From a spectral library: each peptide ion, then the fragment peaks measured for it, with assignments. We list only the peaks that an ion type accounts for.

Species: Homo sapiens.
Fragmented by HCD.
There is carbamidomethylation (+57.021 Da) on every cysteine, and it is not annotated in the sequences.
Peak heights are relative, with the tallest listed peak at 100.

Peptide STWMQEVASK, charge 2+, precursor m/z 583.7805
129.10 | 14 y1-18 / 130.09 | 7 y1-17 / 147.11 | 10 y1 / 159.09 | 83 immonium W / 161.09 | 20 a2 / 189.09 | 26 b2 / 234.15 | 21 y2 / 288.13 | 6 int. TW / 290.13 | 15 int. WM-28 / 305.18 | 31 y3 /
318.13 | 9 int. WM / 357.16 | 40 b3-18 / 375.17 | 21 b3 / 404.25 | 17 y4 / 481.23 | 23 y8-17(2+) / 489.74 | 22 y8(2+) / 533.29 | 30 y5 / 574.78 | 7 precursor-18(2+) / 643.34 | 10 y6-18 / 644.33 | 22 y6-17 /
661.35 | 74 y6 / 792.39 | 100 y7 / 978.47 | 60 y8
Conf.: confident, 99%

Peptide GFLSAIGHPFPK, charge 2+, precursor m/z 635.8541
120.08 | 65 immonium F / 129.10 | 30 y1-18 / 147.11 | 9 y1 / 177.10 | 100 a2 / 183.11 | 10 int. LS-18 / 195.09 | 9 int. GH / 201.13 | 10 int. LS / 205.10 | 65 b2 / 217.14 | 10 int. PF-28 / 226.16 | 16 y2-18 /
244.17 | 83 y2 / 245.13 | 11 int. PF / 318.18 | 12 b3 / 439.21 | 13 int. GHPF / 477.27 | 13 y9(2+) / 488.29 | 100 y4 / 607.34 | 14 y11(2+) / 682.37 | 77 y6 / 795.45 | 41 y7 / 866.49 | 38 y8 /
953.54 | 74 y9 / 1066.62 | 11 y10
Conf.: confident, 99%